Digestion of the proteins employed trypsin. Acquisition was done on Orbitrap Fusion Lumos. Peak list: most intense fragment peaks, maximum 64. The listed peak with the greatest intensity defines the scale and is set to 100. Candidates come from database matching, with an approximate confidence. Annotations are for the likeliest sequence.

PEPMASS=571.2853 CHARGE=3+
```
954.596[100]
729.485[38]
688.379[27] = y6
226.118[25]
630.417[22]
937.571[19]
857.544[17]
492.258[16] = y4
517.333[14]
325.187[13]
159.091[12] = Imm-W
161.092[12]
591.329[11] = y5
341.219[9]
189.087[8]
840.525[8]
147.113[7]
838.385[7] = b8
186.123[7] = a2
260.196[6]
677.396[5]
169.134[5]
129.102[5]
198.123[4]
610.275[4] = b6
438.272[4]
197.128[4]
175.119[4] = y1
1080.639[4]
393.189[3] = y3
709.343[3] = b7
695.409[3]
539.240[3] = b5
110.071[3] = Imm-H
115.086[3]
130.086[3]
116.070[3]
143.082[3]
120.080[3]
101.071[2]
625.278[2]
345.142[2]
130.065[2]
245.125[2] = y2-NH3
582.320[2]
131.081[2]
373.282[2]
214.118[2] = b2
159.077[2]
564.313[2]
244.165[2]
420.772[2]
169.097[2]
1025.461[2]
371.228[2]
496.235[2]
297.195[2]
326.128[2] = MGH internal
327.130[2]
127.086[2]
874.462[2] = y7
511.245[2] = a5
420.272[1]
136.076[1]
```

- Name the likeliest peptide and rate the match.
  {"NVMGHAVEWPVVMSR": "99%"}

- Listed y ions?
  y1, y3, y4, y5, y6 and y7.

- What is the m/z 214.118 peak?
  The m/z 214.118 peak is b2, meaning the first 2 residues (NV), charge 1+.

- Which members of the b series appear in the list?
  b2, b5, b6, b7 and b8.